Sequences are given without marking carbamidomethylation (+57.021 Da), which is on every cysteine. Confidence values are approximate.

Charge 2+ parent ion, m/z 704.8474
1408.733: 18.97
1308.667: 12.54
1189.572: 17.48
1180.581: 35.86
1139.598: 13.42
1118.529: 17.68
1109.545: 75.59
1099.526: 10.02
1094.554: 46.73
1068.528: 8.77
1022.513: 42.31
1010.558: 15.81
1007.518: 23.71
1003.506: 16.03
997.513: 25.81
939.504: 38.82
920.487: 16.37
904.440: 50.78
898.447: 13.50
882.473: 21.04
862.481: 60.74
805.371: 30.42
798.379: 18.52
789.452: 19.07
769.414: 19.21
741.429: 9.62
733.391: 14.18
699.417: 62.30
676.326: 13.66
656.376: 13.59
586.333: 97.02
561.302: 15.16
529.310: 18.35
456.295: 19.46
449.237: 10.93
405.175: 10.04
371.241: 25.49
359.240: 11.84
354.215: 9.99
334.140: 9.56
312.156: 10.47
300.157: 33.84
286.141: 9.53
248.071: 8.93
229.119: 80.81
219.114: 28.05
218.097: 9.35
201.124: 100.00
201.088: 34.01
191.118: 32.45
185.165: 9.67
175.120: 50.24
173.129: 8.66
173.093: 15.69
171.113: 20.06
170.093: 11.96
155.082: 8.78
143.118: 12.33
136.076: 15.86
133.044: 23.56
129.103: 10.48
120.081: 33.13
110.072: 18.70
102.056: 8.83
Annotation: 175.120 [y1], 371.241 [y3], 529.310 [y5], 586.333 [y6], 699.417 [y7], 862.481 [y8], 1022.513 [y9], 1109.545 [y10], 1180.581 [y11], 229.119 [b2], 300.157 [b3], 354.215 [y3-NH3], 201.124 [a2], 143.118 [int LG-CO], 171.113 [int LG], 248.071 [int SC], 133.044 [Imm-C(cam)], 136.076 [Imm-Y]
Putative IDs:
1. DLASCYLGGTPVR	99%
Modifications: only the fixed ones | Precursor error: -1.0 ppm | Explained intensity: 48% | Backbone bonds with an ion: 9 of 12 | Species: Streptomyces rimosus

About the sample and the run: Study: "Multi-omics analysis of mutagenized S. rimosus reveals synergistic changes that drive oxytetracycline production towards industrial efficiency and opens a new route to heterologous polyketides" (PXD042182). organism=Streptomyces rimosus subsp. rimosus. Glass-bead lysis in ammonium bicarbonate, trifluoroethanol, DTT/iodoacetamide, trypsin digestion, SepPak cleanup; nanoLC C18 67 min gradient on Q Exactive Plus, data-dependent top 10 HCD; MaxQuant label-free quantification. Recorded for this sample: material: cells. Proteins were subjected to digestion with trypsin. Fragment m/z values are singly charged equivalents where a charge could be assigned, and as recorded otherwise.